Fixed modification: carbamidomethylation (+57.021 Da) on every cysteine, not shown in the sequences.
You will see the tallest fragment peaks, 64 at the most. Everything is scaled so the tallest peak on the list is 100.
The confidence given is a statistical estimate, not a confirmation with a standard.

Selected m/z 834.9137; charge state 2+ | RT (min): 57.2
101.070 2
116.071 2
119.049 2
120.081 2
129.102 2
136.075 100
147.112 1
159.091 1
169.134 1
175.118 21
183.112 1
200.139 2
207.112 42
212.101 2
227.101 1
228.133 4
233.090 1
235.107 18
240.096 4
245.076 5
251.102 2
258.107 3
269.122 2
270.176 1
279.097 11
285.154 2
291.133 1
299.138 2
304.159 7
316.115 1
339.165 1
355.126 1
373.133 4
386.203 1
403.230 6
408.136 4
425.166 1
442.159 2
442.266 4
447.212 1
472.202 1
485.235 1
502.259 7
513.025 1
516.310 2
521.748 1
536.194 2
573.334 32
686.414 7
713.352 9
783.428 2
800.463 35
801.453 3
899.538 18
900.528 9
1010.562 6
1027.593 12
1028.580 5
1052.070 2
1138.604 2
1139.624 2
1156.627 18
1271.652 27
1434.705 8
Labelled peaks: 175.12 is y_1 +R | 304.16 is y_2 +E | 403.23 is y_3 +V | 516.31 is y_4 +L | 573.33 is y_5 +G | 686.41 is y_6 +I | 800.46 is y_7 +N | 899.54 is y_8 +V | 1027.59 is y_9 +Q | 1156.63 is y_10 +E | 1271.65 is y_11 +D | 1434.71 is y_12 +Y | 235.11 is b_2 +AY | 386.20 is y_3-NH3 | 783.43 is y_7-NH3 | 1010.56 is y_9-NH3 | 1138.60 is y_10-H2O | 207.11 is a_2 | 200.14 is QV-CO internal | 228.13 is QV internal | 240.10 is EQ-H2O internal | 245.08 is DE internal | 251.10 is YD-CO internal | 258.11 is EQ internal | 279.10 is YD internal | 285.15 is NIG internal | 355.13 is DEQ-H2O internal | 373.13 is DEQ internal | 408.14 is YDE internal | 442.16 is YYD internal | 472.20 is DEQV internal | 536.19 is YDEQ internal | 101.07 is imm Q | 136.08 is imm Y
Assignment: AYYDEQVNIGLVER
Confidence: 0.99
Other contenders: none
Elemental formula: C74H113N19O25; Intensity explained: 85%; Protein match: Glycosyl hydrolase family 13 catalytic domain-containing protein (HMPREF9195_02376, A0AA87NNQ5); Stretches of unproven order: A1-Y2

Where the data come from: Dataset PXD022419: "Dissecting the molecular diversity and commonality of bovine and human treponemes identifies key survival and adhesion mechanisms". Sample conditions: material: cell pellet. enzyme=trypsin. Measured on Q Exactive.